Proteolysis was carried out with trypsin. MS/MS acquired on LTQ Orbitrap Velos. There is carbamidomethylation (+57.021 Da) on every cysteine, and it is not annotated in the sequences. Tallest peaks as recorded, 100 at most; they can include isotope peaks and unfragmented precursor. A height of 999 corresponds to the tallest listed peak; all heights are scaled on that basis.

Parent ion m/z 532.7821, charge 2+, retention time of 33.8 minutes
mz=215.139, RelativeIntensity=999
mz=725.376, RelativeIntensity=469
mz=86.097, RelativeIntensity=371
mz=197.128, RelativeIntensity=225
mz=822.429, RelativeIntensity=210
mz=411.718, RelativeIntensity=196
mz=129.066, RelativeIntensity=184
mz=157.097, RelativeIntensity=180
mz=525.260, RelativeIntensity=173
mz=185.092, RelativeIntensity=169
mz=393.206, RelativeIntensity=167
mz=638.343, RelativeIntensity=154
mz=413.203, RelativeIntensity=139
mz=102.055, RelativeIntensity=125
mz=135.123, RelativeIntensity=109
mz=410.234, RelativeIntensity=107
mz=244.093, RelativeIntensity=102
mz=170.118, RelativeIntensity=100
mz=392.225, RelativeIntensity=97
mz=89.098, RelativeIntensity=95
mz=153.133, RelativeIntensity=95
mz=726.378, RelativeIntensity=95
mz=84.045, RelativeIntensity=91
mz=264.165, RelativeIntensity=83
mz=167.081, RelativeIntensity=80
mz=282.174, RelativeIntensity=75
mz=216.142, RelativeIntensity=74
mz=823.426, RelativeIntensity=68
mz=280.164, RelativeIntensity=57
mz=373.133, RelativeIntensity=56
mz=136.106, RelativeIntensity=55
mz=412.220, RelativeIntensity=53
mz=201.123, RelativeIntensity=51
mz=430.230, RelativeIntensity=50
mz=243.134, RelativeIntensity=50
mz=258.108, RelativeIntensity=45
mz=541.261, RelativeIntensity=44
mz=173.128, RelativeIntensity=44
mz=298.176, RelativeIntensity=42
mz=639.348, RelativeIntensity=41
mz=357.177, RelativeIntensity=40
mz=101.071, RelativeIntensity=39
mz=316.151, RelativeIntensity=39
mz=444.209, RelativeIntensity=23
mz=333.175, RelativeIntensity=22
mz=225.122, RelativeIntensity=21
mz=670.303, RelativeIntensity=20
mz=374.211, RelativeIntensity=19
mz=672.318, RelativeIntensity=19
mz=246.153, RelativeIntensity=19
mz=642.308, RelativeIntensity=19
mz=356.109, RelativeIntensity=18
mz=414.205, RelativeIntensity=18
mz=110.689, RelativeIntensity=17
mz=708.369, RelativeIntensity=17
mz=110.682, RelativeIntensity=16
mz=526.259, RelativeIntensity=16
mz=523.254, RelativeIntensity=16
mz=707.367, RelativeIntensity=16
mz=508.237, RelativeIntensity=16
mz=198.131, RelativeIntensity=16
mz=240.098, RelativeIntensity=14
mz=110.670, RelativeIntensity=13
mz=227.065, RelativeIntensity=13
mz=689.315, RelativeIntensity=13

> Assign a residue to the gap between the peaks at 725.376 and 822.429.
The spacing of 97.053 matches proline (P), whose residue mass is 97.053.

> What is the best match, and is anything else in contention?
- EIPSLDQEK[Label:13C(6)] (prob. 0.99)

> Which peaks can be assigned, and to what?
153.133 y1; 282.174 y2; 410.234 y3; 525.260 y4; 638.343 y5; 725.376 y6; 822.429 y7; 411.718 y7 2+; 243.134 b2; 135.123 y1-H2O; 136.106 y1-NH3; 264.165 y2-H2O; 392.225 y3-H2O; 393.206 y3-NH3; 508.237 y4-NH3; 707.367 y6-H2O; 225.122 b2-H2O; 102.055 a1; 215.139 a2; 157.097 int. PS-CO; 167.081 int. PS-H2O; 173.128 int. SL-CO; 185.092 int. PS; 201.123 int. SL; 240.098 int. QE-H2O; 244.093 int. DQ; 258.108 int. QE; 280.164 int. IPS-H2O; 298.176 int. IPS; 316.151 int. SLD; 357.177 int. LDQ; 373.133 int. DQE; 413.203 int. PSLD; 444.209 int. SLDQ; 541.261 int. PSLDQ; 670.303 int. PSLDQE; 84.045 Imm-E-H2O; 86.097 Imm-L/I; 101.071 Imm-Q; 216.142 a2 13C; 412.220 y7 2+ 13C; 414.205 int. PSLD 13C; 526.259 y4 13C; 639.348 y5 13C; 726.378 y6 13C; 823.426 y7 13C

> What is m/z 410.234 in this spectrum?
m/z 410.234 is y3: the last 3 residues (QEK), charge 1+.

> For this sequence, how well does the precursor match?
By calculation the m/z is 532.7819, which means an error of +0.3 ppm.

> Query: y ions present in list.
y1, y2, y3, y4, y5, y6 and y7.

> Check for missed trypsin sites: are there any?
Zero missed sites.